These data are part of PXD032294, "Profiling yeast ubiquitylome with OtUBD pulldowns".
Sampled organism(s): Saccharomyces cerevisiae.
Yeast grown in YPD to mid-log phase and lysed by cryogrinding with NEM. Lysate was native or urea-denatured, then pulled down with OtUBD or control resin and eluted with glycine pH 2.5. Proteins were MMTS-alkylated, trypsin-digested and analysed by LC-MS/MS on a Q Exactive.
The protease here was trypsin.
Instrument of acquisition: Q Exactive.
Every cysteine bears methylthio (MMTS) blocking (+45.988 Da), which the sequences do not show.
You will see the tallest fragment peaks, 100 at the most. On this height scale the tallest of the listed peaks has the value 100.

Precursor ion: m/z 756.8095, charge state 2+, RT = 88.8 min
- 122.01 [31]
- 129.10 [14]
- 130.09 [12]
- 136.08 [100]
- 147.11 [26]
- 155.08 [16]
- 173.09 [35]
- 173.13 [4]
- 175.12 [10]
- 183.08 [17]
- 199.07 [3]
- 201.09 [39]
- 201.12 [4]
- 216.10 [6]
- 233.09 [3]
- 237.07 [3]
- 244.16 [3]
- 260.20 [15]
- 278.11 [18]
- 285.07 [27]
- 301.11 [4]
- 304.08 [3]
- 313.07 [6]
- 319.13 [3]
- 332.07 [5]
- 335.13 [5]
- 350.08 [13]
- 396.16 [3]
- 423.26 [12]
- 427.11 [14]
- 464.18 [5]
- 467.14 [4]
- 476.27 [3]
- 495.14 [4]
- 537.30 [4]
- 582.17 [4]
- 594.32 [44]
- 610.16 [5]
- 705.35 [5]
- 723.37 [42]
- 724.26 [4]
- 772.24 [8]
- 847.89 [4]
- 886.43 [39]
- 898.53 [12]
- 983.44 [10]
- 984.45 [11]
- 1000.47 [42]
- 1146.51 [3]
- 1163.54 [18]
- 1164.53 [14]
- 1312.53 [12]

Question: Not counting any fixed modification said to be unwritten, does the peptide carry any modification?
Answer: Modifications to report: none.

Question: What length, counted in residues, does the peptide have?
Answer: It contains 12 residues.

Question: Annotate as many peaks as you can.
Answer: 129.10 [y1-H2O] | 130.09 [y1-NH3] | 136.08 [imm. Y] | 147.11 [y1] | 173.09 [a2] | 183.08 [b2-H2O] | 201.09 [b2] | 260.20 [y2] | 278.11 [internal YN] | 285.07 [internal CY-CO] | 301.11 [internal EGN] | 313.07 [internal CY] | 332.07 [b3-H2O] | 335.13 [internal GNY] | 350.08 [b3] | 423.26 [y3] | 427.11 [internal CYN] | 464.18 [internal NYEG] | 495.14 [b4-H2O] | 537.30 [y4] | 594.32 [y5] | 610.16 [b5-NH3] | 705.35 [y6-H2O] | 723.37 [y6] | 772.24 [b6-H2O] | 886.43 [y7] | 1000.47 [y8] | 1146.51 [y9-NH3] | 1163.54 [y9] | 1312.53 [y10]

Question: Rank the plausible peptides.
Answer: EACYNYEGNYIK (prob. 0.99)

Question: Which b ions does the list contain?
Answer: b2 and b3.

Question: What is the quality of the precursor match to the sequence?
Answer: The computed m/z is 756.8103; the error is therefore -1.1 ppm.

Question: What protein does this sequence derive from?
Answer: Phosphatase PSR1 (PSR1, Q07800), residues 346 to 357 (other genes whose proteins hold it: 1).